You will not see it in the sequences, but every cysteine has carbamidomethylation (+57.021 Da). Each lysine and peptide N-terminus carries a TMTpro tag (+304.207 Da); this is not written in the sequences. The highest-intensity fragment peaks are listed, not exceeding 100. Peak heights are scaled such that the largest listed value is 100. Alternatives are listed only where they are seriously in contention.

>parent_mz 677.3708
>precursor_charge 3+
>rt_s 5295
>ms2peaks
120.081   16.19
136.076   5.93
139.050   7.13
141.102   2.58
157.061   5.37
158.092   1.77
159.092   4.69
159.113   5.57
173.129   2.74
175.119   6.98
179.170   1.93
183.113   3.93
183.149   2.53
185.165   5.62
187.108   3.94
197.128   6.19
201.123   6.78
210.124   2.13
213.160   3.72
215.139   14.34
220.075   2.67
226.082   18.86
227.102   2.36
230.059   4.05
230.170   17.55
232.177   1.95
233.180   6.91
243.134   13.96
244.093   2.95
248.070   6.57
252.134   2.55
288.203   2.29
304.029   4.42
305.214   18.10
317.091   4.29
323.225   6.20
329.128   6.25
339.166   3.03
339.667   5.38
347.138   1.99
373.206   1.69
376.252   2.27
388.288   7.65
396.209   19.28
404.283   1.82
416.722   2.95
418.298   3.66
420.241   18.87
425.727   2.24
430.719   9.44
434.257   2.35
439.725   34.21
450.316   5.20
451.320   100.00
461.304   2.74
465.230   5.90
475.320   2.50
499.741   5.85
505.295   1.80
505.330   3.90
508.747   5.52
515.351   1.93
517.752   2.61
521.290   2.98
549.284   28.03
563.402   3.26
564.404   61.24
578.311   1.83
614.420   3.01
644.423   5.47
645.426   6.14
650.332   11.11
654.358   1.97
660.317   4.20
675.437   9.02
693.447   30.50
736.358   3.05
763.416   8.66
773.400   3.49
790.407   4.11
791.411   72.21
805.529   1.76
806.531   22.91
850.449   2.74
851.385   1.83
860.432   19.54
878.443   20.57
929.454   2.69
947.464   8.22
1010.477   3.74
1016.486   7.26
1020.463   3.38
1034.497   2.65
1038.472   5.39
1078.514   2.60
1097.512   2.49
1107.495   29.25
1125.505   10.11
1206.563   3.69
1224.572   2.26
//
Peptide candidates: {"DEELSCSVLELK": "very strong"}
PTMs: only the fixed ones
Elemental formula: C75[13C]14H150N16[15N]4O30S
Mass error: +0.4 ppm
Explained intensity: 64%
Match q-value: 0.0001
Precursor neutral mass: 2029.091 Da
Order not shown by the fragments: E3-L4
Peak annotations:
451.320: y1
791.411: b4
564.404: y2
693.447: y3
1107.495: b7-H2O
549.284: b2
806.531: y4
878.443: b5
860.432: b5-H2O
420.241: b1
305.214: intact tag
215.139: EL-CO internal
243.134: EL internal
650.332: a3
1125.505: b7
675.437: y3-H2O
763.416: a4
201.123: LS internal
248.070: SC internal
329.128: CSV-H2O internal
185.165: VL-CO internal
159.113: SV-CO internal
1038.472: b6
660.317: b3-H2O
230.059: SC-H2O internal
187.108: SV internal
183.113: LS-H2O internal
1010.477: a6
213.160: VL internal
1206.563: b8-H2O
773.400: b4-H2O
1020.463: b6-H2O
521.290: a2
173.129: LS-CO internal
850.449: a5
220.075: SC-CO internal
1097.512: a7
1224.572: b8
347.138: CSV internal
Likely co-fragmented peptide: AVLGPLVGAVDQGTSSTR [z=3] - y1 175.119, b2 475.320, b4 645.426, y7 736.358, y8 851.385, y11 1078.514

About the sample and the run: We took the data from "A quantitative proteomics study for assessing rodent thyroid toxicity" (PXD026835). Source organism: Rattus norvegicus. Conditions of this sample: strain: Wistar (RjHan:WI), male; material: liver; fraction: 2. Digestion enzyme: trypsin. How were the spectra acquired? On Q Exactive HF, using HCD.